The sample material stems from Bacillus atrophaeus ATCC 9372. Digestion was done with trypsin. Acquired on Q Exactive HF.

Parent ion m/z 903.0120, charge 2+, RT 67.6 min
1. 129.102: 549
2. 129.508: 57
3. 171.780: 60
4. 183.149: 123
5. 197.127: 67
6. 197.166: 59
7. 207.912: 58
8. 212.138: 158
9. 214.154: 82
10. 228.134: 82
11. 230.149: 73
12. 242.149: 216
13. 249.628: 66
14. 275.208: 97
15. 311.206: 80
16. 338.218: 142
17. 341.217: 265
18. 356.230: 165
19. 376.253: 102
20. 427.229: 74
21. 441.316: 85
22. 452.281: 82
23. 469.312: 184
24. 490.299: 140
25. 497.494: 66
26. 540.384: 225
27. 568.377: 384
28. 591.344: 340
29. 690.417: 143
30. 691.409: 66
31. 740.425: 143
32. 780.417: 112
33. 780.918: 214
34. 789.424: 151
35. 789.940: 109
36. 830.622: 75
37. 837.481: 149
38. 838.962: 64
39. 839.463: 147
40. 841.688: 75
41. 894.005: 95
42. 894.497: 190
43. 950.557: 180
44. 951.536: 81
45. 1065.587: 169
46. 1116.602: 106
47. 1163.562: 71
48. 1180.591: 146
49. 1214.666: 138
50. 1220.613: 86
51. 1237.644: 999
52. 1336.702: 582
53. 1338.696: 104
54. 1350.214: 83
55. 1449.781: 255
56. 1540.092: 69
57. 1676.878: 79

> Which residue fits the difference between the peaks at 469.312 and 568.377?
Taking the difference yields 99.065, in agreement with valine (V), residue mass 99.068.

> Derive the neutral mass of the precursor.
First m/z − 1.00728, then × 2: 1804.009 Da.

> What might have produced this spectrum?
KVQLVGDDLFVTNTKK [99%]

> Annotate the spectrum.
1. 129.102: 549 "y1-H2O"
2. 129.508: 57 "unassigned"
3. 171.780: 60 "unassigned"
4. 183.149: 123 "unassigned"
5. 197.127: 67 "unassigned"
6. 197.166: 59 "unassigned"
7. 207.912: 58 "unassigned"
8. 212.138: 158 "int TK-H2O"
9. 214.154: 82 "int QL-CO"
10. 228.134: 82 "int VQ"
11. 230.149: 73 "int TK"
12. 242.149: 216 "int QL"
13. 249.628: 66 "unassigned"
14. 275.208: 97 "y2"
15. 311.206: 80 "unassigned"
16. 338.218: 142 "b3-H2O"
17. 341.217: 265 "int VQL"
18. 356.230: 165 "b3"
19. 376.253: 102 "y3"
20. 427.229: 74 "unassigned"
21. 441.316: 85 "a4"
22. 452.281: 82 "b4-NH3"
23. 469.312: 184 "b4"
24. 490.299: 140 "y4"
25. 497.494: 66 "unassigned"
26. 540.384: 225 "a5"
27. 568.377: 384 "b5"
28. 591.344: 340 "y5"
29. 690.417: 143 "y6"
30. 691.409: 66 "unassigned"
31. 740.425: 143 "b7"
32. 780.417: 112 "y14-H2O^2+"
33. 780.918: 214 "y14-NH3^2+"
34. 789.424: 151 "y14^2+"
35. 789.940: 109 "unassigned"
36. 830.622: 75 "unassigned"
37. 837.481: 149 "y7"
38. 838.962: 64 "y15^2+"
39. 839.463: 147 "unassigned"
40. 841.688: 75 "unassigned"
41. 894.005: 95 "precursor-H2O^2+"
42. 894.497: 190 "precursor-NH3^2+"
43. 950.557: 180 "y8"
44. 951.536: 81 "unassigned"
45. 1065.587: 169 "y9"
46. 1116.602: 106 "unassigned"
47. 1163.562: 71 "unassigned"
48. 1180.591: 146 "unassigned"
49. 1214.666: 138 "b11"
50. 1220.613: 86 "y11-NH3"
51. 1237.644: 999 "y11"
52. 1336.702: 582 "y12"
53. 1338.696: 104 "unassigned"
54. 1350.214: 83 "unassigned"
55. 1449.781: 255 "y13"
56. 1540.092: 69 "unassigned"
57. 1676.878: 79 "unassigned"

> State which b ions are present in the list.
b3, b4, b5, b7 and b11.

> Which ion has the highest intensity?
The signal at m/z 1237.644 corresponds to y11, namely the last 11 residues (GDDLFVTNTKK), charge 1+.

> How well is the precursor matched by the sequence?
Compared with the calculated m/z (903.0120), the error amounts to 0.0 ppm.

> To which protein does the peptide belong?
Enolase (eno, A0ABN3ZFQ3), residues 308 to 323.